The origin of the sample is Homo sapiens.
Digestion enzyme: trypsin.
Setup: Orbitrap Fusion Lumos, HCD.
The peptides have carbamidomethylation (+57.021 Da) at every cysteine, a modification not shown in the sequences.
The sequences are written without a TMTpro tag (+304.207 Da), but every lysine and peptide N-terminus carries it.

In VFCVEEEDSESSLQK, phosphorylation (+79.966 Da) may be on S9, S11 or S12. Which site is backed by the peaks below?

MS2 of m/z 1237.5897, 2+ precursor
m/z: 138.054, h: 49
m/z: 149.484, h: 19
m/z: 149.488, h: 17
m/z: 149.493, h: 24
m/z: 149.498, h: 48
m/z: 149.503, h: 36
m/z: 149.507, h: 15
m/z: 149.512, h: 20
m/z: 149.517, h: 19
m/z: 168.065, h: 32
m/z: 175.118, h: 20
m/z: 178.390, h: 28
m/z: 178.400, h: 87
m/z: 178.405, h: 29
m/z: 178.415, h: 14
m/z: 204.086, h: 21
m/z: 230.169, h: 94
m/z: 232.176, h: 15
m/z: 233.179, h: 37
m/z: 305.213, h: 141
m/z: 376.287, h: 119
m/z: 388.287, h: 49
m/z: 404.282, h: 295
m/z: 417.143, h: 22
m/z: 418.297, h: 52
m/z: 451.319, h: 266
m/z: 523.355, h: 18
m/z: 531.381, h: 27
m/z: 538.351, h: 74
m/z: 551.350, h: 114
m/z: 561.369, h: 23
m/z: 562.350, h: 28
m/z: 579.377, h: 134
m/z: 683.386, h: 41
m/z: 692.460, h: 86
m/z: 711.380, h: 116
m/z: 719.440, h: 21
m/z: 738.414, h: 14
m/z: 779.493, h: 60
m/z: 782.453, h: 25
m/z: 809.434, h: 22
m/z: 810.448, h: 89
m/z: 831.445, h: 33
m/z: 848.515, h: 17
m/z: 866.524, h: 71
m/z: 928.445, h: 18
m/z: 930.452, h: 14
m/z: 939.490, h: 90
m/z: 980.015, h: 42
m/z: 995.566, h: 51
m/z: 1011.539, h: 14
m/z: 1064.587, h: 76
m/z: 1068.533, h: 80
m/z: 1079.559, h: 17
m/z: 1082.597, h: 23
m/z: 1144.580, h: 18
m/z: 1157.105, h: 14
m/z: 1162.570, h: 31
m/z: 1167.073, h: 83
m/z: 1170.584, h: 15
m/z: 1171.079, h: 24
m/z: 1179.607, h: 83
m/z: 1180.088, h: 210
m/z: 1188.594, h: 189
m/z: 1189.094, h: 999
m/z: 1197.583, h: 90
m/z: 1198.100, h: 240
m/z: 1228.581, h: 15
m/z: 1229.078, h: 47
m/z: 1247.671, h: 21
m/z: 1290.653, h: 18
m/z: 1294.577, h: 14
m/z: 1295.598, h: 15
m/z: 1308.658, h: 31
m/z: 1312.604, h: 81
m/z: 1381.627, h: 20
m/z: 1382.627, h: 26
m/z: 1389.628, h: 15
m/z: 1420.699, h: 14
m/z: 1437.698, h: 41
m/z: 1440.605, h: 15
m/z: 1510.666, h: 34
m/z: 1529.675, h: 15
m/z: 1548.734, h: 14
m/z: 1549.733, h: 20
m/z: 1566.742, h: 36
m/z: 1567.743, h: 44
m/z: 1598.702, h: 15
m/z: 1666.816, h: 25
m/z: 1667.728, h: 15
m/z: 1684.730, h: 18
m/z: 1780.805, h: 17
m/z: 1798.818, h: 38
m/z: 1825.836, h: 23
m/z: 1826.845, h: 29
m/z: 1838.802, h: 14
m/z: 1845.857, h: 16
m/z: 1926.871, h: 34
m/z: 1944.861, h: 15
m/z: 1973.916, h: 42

A modification at S9 accounts for y5 at 866.524 and y6 at 995.566, whereas one at S11 does not. There is a fit between y4 at 779.493, y5 at 866.524 and y6 at 995.566 and S9, and none between y4 at 779.493, y5 at 866.524 and y6 at 995.566 and S12. The modified site is S9, giving VFCVEEEDS(+79.97)ESSLQK.

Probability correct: 99%
Peaks accounted for: tag ion at 305.213, a1 at 376.287, b1 at 404.282, y1 at 451.319, a2 at 523.355, b2 at 551.350, y2-18 at 561.369, y2-17 at 562.350, y2 at 579.377, a3 at 683.386, y3 at 692.460, b3 at 711.380, y4 at 779.493, a4 at 782.453, b4 at 810.448, y5-18 at 848.515, y5 at 866.524, b5 at 939.490, y6 at 995.566, y7-98 at 1064.587, b6 at 1068.533, y7 at 1162.570, y8-98 at 1179.607, precursor-98(2+) at 1188.594, b7 at 1197.583, precursor-18(2+) at 1228.581, precursor-17(2+) at 1229.078, y9-98 at 1308.658, b8 at 1312.604, b9-98 at 1381.627, b9-98 13C at 1382.627, y10-98 at 1437.698, b10-98 at 1510.666, y11-98 at 1566.742, y11-98 13C at 1567.743, b12-98 at 1684.730, y13-98 at 1825.836, y13-98 13C at 1826.845